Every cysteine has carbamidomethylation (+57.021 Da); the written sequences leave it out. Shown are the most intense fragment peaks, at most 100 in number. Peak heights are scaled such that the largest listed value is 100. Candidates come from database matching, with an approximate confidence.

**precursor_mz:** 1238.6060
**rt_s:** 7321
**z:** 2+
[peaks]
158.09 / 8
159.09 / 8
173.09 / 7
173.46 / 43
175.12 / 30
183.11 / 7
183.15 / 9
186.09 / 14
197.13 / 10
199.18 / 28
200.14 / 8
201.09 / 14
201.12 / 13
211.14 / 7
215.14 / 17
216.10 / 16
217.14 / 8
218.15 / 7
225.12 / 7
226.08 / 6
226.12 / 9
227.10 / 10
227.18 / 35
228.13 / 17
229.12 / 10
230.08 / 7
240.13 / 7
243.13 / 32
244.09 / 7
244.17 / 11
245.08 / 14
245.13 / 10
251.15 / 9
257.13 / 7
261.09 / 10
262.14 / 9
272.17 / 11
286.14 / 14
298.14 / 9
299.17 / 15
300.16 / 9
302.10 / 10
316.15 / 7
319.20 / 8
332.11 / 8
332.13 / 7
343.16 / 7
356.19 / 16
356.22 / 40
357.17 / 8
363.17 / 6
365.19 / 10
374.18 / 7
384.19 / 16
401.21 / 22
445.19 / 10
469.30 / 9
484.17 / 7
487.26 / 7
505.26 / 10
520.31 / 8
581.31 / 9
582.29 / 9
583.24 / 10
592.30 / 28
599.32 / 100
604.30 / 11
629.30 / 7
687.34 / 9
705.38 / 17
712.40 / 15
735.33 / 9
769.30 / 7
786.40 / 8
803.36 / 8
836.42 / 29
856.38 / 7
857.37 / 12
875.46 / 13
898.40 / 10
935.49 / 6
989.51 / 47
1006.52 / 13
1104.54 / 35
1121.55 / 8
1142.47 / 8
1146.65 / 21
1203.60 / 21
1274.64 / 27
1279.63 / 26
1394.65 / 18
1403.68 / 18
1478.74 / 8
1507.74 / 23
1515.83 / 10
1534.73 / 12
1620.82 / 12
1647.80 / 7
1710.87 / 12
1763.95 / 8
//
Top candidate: AEANDVANAILDGTDAVMLSGETAK
Est. probability: 45%
Other possibilities: AEANDVANAIIDGTDAVMLSGETAK (confidence 45%)
Precursor neutral mass: 2475.197 Da
Peak labels (best match): 173.09 (a2); 200.14 (y2-H2O); 201.09 (b2); 201.12 (y2-NH3); 218.15 (y2); 257.13 (internal-ANA); 286.14 (internal-DVA); 299.17 (internal-NAI); 319.20 (y3); 356.19 (internal-VANA); 484.17 (b5-NH3); 505.26 (y5); 583.24 (b6-NH3); 592.30 (y6); 705.38 (y7); 836.42 (y8); 856.38 (b9); 935.49 (y9); 989.51 (y10-NH3); 1006.52 (y10); 1104.54 (y11-NH3); 1121.55 (y11); 1279.63 (y13); 1394.65 (y14); 1507.74 (y15); 1620.82 (y16)

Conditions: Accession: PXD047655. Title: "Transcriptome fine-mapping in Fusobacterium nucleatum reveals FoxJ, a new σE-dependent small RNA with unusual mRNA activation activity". Organism of origin: Fusobacterium nucleatum subsp. nucleatum ATCC 23726. The sample: strain: ATCC 23726; material: cells; genome: NZ_CP028109.1. Proteolytic enzyme: trypsin. Acquired on Orbitrap Fusion with HCD.